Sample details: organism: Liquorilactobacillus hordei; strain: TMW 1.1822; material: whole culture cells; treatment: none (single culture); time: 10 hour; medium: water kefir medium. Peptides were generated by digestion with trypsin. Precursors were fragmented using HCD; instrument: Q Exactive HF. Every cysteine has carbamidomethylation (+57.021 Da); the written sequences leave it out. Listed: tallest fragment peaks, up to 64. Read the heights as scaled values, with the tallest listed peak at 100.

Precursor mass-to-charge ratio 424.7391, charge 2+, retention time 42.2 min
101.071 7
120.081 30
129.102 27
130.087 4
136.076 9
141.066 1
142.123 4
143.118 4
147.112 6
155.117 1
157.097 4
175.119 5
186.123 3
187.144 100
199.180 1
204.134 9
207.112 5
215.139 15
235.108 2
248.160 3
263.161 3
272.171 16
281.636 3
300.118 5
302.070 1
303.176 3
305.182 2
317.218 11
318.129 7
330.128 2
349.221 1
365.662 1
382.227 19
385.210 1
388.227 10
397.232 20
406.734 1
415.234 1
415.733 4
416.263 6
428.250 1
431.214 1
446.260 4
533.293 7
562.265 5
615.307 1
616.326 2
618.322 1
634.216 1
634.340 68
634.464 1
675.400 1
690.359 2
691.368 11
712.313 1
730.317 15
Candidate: TITSELGK - 0.99
PTMs: none; Elemental formula: C36H65N9O14; Theoretical neutral mass: 847.4651 Da; Precursor mass error: -1.7 ppm; Bond coverage: 6 of 7; Source protein: Enolase (eno, A0A3S6QN75); Position in protein: 301-308; Species: Liquorilactobacillus hordei; Precursor neutral mass: 847.464 Da; Order not shown by the fragments: T1-I2
Interpreted peaks:
mz,ion
147.112,y_1+ +K
204.134,y_2+ +G
317.218,y_3+ +L
446.260,y_4+ +E
533.293,y_5+ +S
634.340,y_6+ +T
215.139,b_2+ +TI
129.102,y_1-H2O+
130.087,y_1-NH3+
186.123,y_2-H2O+
428.250,y_4-H2O+
616.326,y_6-H2O+
385.210,b_4-H2O+
187.144,a_2+
415.733,parent-H2O++
300.118,internal-TSE-H2O
318.129,internal-TSE
431.214,internal-ITSE